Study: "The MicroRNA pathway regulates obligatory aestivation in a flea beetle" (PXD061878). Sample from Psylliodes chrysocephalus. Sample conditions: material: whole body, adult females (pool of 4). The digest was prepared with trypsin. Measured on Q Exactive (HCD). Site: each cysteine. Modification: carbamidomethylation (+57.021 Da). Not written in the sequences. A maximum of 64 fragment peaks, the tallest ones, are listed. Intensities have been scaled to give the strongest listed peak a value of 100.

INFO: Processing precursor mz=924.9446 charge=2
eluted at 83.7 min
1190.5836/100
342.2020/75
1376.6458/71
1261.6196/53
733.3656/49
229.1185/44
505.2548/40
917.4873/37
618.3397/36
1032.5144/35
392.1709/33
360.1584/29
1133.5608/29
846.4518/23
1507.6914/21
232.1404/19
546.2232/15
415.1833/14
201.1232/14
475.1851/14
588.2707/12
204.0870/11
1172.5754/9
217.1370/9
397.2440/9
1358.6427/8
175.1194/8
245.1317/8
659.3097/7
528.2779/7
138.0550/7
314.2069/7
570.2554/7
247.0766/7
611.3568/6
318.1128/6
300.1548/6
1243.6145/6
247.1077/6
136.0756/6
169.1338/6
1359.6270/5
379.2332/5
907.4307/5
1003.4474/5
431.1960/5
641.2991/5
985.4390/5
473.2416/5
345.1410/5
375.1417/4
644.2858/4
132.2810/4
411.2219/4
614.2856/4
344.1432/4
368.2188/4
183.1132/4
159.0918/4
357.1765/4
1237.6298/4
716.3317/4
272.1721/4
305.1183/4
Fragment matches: y11 1190.5836, b3 342.2020, y13 1376.6458, y12 1261.6196, y6 733.3656, b2 229.1185, y4 505.2548, y8 917.4873, y5 618.3397, y9 1032.5144, y3 392.1709, int(DLM) 360.1584, y10 1133.5608, y7 846.4518, y14 1507.6914, y2 232.1404, int(DAID) 415.1833, a2 201.1232, int(DLMD) 475.1851, b5 588.2707, y11-H2O 1172.5754, int(LM-CO) 217.1370, y13-H2O 1358.6427, y1 175.1194, int(LM) 245.1317, b6 659.3097, a3 314.2069, b5-H2O 570.2554, int(MD) 247.0766, int(MDA) 318.1128, int(DAI) 300.1548, y12-H2O 1243.6145, y13-NH3 1359.6270, b10 1003.4474, int(LMDA) 431.1960, b6-H2O 641.2991, b10-H2O 985.4390, b4 473.2416, int(DAGT) 345.1410, y3-NH3 375.1417, b7 716.3317
Best candidate: LDLMDAGTDAIDILCGR - 0.99
Modified residues: only the fixed ones; Formula: C76H129N21O28S2; Theoretical neutral mass: 1847.8757 Da; Neutral mass: 1847.875 Da; Residues whose order the peaks leave open: L1-D2